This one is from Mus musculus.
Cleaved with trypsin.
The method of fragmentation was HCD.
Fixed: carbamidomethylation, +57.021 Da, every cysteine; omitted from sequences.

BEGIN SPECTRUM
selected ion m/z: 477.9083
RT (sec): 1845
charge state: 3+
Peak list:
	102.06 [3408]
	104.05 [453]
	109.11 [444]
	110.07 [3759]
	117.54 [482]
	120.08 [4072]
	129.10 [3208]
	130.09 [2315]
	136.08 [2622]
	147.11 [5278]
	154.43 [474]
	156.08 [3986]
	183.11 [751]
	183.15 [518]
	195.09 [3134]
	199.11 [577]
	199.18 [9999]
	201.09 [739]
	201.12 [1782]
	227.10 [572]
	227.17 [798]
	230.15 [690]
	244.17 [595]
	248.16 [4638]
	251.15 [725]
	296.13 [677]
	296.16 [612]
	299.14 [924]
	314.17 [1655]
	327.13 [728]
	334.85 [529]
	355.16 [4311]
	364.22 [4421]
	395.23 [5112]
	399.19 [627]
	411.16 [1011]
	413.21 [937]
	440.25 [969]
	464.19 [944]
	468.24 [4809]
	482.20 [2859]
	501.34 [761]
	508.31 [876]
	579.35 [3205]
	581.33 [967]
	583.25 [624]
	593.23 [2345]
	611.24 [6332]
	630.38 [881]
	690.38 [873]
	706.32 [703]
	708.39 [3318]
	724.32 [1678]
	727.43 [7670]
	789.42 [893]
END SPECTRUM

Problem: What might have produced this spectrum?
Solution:
1) GHTDAEIEAIFTK, probability 0.99

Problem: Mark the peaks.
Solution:
immonium E	102.06
immonium H	110.07
immonium F	120.08
y1-H2O	129.10
y1-NH3	130.09
y1	147.11
b2	195.09
internal AE	201.09
y2-H2O	230.15
y2	248.16
b3	296.13
internal AEI-H2O	296.16
internal AEI	314.17
y3	395.23
b4	411.16
y11 3+	413.21
b5-H2O	464.19
b5	482.20
y4	508.31
y5	579.35
a6	583.25
b6-H2O	593.23
b6	611.24
y6-H2O	690.38
b7-H2O	706.32
y6	708.39
b7	724.32